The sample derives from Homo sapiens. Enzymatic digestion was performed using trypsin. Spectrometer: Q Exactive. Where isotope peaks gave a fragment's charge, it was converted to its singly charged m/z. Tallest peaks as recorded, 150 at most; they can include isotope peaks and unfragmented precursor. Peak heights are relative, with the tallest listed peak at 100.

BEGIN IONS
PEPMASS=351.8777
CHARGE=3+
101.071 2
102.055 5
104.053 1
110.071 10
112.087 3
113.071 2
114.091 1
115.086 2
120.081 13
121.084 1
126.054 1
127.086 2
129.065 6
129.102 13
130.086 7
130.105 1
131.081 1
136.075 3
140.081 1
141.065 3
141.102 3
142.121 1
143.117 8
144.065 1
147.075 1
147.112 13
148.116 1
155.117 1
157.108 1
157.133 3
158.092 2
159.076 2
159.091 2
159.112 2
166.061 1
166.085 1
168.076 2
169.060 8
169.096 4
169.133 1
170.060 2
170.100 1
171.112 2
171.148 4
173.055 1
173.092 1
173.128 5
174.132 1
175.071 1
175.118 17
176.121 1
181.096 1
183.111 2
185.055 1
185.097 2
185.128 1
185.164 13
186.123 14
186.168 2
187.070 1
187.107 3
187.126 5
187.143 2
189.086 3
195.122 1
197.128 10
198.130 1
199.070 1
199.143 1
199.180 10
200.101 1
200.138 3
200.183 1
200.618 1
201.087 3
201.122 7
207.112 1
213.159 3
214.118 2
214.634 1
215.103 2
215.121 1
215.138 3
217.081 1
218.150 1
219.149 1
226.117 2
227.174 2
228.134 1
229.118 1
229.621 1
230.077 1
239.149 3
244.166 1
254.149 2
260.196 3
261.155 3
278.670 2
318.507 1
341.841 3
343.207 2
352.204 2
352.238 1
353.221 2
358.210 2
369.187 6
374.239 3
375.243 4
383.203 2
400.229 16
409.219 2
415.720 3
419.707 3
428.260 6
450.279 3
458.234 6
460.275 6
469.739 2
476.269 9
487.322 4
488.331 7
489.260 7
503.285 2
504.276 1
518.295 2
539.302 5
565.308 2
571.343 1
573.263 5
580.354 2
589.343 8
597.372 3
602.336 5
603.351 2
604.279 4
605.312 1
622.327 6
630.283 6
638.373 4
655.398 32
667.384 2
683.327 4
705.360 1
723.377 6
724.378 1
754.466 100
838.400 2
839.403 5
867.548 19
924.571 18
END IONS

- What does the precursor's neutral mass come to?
  1052.611 Da, i.e. (m/z − 1.00728) × 3.

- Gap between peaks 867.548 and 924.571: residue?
  The observed gap, 57.023, agrees with the residue mass of glycine (G), 57.021.

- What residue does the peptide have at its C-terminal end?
  Arginine, symbol R.

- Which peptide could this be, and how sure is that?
  1. EGLVVRPQR, probability 99%

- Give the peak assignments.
  101.07,immonium Q
102.06,a1
112.09,immonium R-NH3
157.11,y1-H2O
158.09,y1-NH3
159.08,a2
169.06,b2-H2O
175.12,y1
176.12,y1 M+1
187.07,b2
200.62,y3++
278.67,y4++
383.20,y3-NH3
400.23,y3
539.30,y4-NH3
638.37,y5-NH3
655.40,y5
754.47,y6
867.55,y7
924.57,y8

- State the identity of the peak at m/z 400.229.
  The ion at m/z 400.229 is y3, corresponding to the last 3 residues (PQR), charge 1+.